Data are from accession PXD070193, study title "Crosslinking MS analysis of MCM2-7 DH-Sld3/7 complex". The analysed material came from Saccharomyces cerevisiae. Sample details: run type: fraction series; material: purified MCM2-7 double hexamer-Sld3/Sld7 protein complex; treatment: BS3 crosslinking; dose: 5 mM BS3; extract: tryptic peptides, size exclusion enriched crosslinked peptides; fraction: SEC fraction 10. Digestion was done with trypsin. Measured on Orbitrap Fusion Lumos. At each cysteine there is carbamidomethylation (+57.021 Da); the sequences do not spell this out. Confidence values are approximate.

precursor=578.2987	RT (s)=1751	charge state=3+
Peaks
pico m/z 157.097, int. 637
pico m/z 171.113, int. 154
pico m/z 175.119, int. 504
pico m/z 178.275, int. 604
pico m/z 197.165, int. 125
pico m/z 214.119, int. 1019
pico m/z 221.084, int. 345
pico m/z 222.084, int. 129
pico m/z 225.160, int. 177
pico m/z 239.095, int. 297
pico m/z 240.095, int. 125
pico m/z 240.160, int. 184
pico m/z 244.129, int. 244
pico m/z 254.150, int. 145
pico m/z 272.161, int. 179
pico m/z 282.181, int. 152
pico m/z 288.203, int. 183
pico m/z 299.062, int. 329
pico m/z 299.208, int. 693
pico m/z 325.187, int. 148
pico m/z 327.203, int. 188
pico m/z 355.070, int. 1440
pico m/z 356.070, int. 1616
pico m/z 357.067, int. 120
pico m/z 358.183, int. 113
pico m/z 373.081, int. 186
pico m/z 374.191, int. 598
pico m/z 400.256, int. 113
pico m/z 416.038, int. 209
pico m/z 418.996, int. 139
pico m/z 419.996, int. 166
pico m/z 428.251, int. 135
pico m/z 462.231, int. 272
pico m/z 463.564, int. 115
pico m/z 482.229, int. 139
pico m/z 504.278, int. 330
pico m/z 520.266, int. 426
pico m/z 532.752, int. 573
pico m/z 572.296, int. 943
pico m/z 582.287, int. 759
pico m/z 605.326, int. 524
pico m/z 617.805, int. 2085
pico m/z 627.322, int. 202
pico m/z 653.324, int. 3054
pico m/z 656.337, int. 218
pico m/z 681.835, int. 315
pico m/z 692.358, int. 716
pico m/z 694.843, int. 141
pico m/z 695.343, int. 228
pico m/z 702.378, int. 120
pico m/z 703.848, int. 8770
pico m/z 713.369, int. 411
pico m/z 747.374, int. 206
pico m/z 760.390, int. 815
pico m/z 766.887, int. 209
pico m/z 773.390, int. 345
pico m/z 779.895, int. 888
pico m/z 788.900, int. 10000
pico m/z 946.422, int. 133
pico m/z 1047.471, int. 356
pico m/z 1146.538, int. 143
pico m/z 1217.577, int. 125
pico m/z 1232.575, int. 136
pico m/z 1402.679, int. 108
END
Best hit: GVGLTAAVTTDRETGER
How sure: confident
Monoisotopic mass: 1731.8751 Da; Backbone bonds with an ion: 11 of 16; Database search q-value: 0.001; Organism: Saccharomyces cerevisiae; Cleavage: one end was not made by the enzyme
Peaks accounted for: 175.119 y1, 462.231 y4, 747.374 y6, 374.191 y6²⁺, 482.229 y8²⁺, 532.752 y9²⁺, 582.287 y10²⁺, 617.805 y11²⁺, 653.324 y12²⁺, 703.848 y13²⁺, 760.390 y14²⁺, 788.900 y15²⁺, 157.097 b2, 214.119 b3, 327.203 b4, 428.251 b5, 779.895 b16²⁺, 946.422 y8-NH3, 1047.471 y9-NH3, 1146.538 y10-NH3, 1217.577 y11-NH3, 694.843 y13-H2O²⁺, 627.322 b13-H2O²⁺, 299.208 a4, 400.256 a5, 572.296 prec-H2O³⁺, 171.113 int. GL, 244.129 int. TAA, 254.150 int. GLT-H2O, 272.161 int. GLT, 695.343 y13-H2O²⁺+i